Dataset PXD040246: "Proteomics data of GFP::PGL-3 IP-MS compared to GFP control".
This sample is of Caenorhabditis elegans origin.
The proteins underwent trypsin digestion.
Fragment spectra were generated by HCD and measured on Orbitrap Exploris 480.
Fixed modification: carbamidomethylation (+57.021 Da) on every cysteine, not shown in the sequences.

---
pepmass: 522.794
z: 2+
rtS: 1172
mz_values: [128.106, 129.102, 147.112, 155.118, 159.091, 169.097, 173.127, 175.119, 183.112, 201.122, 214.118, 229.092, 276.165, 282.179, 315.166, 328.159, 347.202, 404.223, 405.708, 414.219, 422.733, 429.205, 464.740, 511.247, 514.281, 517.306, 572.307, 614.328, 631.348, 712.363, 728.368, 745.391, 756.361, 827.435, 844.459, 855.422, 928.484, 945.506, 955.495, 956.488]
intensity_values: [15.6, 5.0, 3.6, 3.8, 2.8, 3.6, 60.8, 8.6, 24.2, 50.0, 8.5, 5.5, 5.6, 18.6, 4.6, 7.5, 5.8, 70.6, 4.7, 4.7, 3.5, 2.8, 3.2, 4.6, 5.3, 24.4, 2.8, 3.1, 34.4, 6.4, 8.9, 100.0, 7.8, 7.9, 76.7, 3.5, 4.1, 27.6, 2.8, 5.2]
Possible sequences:
#1 VTVNNIGATR: high
Formula: C43H77N15O15
Calculated monoisotopic mass: 1043.5724 Da
Protein: Uncharacterized protein ZK675.4 (ZK675.4, Q09380)
Residues: 156-165
Protein's organism: Caenorhabditis elegans
Precursor neutral mass: 1043.573 Da
Annotated peaks: 175.119 y1, 276.165 y2, 347.202 y3, 404.223 y4, 517.306 y5, 631.348 y6, 745.391 y7, 844.459 y8, 422.733 y8(2+), 945.506 y9, 201.122 b2, 614.328 y6-17, 728.368 y7-17, 827.435 y8-17, 414.219 y8-17(2+), 928.484 y9-17, 464.740 y9-17(2+), 183.112 b2-18, 282.179 b3-18, 511.247 b5-17, 173.127 a2, 514.281 precursor-17(2+), 214.118 internal-VN, 229.092 internal-NN, 315.166 internal-TVN, 328.159 internal-VNN, 429.205 internal-TVNN